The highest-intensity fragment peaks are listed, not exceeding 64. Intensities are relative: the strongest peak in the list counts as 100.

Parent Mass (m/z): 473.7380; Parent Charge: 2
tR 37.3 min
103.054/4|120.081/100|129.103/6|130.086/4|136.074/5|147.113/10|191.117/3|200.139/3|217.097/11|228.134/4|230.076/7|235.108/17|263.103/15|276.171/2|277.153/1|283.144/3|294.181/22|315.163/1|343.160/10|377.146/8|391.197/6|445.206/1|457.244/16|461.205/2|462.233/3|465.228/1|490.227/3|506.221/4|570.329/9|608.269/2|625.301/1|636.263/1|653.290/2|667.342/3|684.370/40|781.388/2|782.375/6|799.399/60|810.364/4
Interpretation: FDNLYFK [good, 90%]; FDNIYFK [speculative, 5%]
I/L variants: identical fragment masses.
PTMs: none
Calculated monoisotopic mass: 945.4596 Da
Error: +1.9 ppm
Share of listed intensity explained: 92%
Bonds covered: 6 of 6
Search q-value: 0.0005
Order not shown by the fragments: none
Interpreted peaks (best match):
- 147.113: y1 +K
- 294.181: y2 +F
- 457.244: y3 +Y
- 570.329: y4 +L
- 684.370: y5 +N
- 799.399: y6 +D
- 263.103: b2 +FD
- 377.146: b3 +N
- 490.227: b4 +L
- 653.290: b5 +Y
- 129.103: y1-H2O
- 130.086: y1-NH3
- 276.171: y2-H2O
- 277.153: y2-NH3
- 667.342: y5-NH3
- 781.388: y6-H2O
- 782.375: y6-NH3
- 391.197: y6-H2O++
- 636.263: b5-NH3
- 235.108: a2
- 462.233: a4
- 625.301: a5
- 465.228: precursor-NH3++
- 200.139: NL-CO internal
- 228.134: NL internal
- 230.076: DN internal
- 343.160: DNL internal
- 506.221: DNLY internal
- 120.081: Imm-F
- 136.074: Imm-Y

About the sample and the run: The biological source of the sample is Cannabis sativa. The study asks how cadmium and zinc stress affect bast fibre formation in young hemp hypocotyls, and whether silicon protects against them. Plants were grown as control, silicon alone, cadmium, cadmium plus silicon, zinc, and zinc plus silicon, with 4 biological replicates each. Hypocotyl cell wall proteins were extracted in fractions and analysed by proteomics alongside microscopy. Sample details: material: hypocotyl; treatment: cadmium + silicon. Digestion enzyme: trypsin. Spectra were acquired by CID fragmentation; the instrument was TripleTOF 6600.